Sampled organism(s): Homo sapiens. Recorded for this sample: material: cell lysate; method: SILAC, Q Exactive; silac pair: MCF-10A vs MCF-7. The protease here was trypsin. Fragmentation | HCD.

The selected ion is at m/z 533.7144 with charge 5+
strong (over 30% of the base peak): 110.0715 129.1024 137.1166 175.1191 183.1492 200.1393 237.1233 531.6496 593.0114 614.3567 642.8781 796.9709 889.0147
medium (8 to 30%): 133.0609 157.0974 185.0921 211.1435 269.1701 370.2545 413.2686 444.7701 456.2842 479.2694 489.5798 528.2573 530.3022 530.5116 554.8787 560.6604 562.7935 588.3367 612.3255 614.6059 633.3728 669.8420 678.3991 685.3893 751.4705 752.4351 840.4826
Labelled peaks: [(175.1191, "y1"), (554.8787, "y8++"), (370.2545, "y8+++"), (413.2686, "y9+++"), (456.2842, "y10+++"), (796.9709, "y12++"), (531.6496, "y12+++"), (840.4826, "y13++"), (560.6604, "y13+++"), (889.0147, "y14++"), (593.0114, "y14+++"), (752.4351, "y18+++"), (211.1435, "b2"), (751.4705, "b7"), (444.7701, "b8++"), (183.1492, "a2"), (530.3022, "prec-NH3^5"), (157.0974, "internal PS-CO"), (185.0921, "internal PS"), (200.1393, "internal AK"), (110.0715, "imm(H)")]
Interpretation: PLAKDLLHPSPEEEKRKHKKKR
Probability: 90%
Mods: none
Calculated monoisotopic mass: 2663.5347 Da
Error: +0.3 ppm
Cleavages seen: 10 of 21
Precursor neutral mass: 2663.536 Da
Residues the ladder does not order: P1-L2, A3-K4, D5-L7, P11-E12, K15-K21